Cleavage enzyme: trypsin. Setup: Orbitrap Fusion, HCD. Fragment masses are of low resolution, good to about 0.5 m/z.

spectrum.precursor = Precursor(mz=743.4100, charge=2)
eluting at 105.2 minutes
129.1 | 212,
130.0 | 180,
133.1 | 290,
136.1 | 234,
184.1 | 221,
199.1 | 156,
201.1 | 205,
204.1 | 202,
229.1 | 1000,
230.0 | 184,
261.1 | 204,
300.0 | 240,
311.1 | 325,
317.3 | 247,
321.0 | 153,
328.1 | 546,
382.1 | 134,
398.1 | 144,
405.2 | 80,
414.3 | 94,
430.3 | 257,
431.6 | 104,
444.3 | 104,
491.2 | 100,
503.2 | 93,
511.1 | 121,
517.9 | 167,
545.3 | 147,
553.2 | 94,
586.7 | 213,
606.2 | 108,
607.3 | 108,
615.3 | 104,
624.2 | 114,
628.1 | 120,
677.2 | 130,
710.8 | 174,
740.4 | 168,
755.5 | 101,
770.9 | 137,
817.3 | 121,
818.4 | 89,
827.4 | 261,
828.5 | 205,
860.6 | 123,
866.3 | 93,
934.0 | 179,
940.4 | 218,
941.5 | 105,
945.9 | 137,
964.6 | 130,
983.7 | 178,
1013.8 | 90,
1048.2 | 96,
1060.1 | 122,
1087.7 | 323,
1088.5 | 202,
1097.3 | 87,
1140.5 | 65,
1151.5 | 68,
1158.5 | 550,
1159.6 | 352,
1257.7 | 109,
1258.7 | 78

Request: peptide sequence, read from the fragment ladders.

The precursor ion (m/z 743.4100, charge 2+) has a neutral mass of 1484.805 Da.

y ions read from the C-terminal end; the starting point is water plus a proton (19.018):
y2 204.1: +185.1 = possibly A + N, or G + K/Q
y3 317.3: +113.2 = L/I
y4 430.3: +113.0 = L/I
y6 740.4: +310.1 = possibly F + Y, or M(+15.99) + Y
y7 827.4: +87.0 = S
y8 940.4: +113.0 = L/I
y9 1087.7: +147.3 = F
y10 1158.5: +70.8 = A
y11 1257.7: +99.2 = V
From the last y ion to the whole peptide (MH+): 228.1 = possibly D + L/I, or E + V, or M + P, or N + N

Reading from the N-terminal end, the b series starts at a proton (1.007):
b2 229.1: +228.1 = possibly D + L/I, or E + V, or M + P, or N + N
b3 328.1: +99.0 = V

These singly charged ions give only part of the sequence: <228.1>VAFLS<310.1>LL<185.1>. L is written for L/I.

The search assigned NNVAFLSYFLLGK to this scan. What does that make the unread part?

228.1: NN, 228.086 by calculation
310.1: YF, 310.132 by calculation
185.1: GK, 185.116 by calculation
Calculated mass 1484.803 Da; observed 1484.805 Da.

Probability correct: 0.99
Ion assignments: 129.1 = y1-18; 136.1 = Imm-Y; 201.1 = a2; 204.1 = y2; 229.1 = b2; 311.1 = b3-17; 317.3 = y3; 328.1 = b3; 382.1 = b4-17; 405.2 = y7-18^2; 414.3 = y7^2; 430.3 = y4; 740.4 = y6; 827.4 = y7; 940.4 = y8; 941.5 = y8+i; 1087.7 = y9; 1088.5 = y9+i; 1140.5 = y10-18; 1151.5 = b10-18; 1158.5 = y10; 1159.6 = y10+i; 1257.7 = y11; 1258.7 = y11+i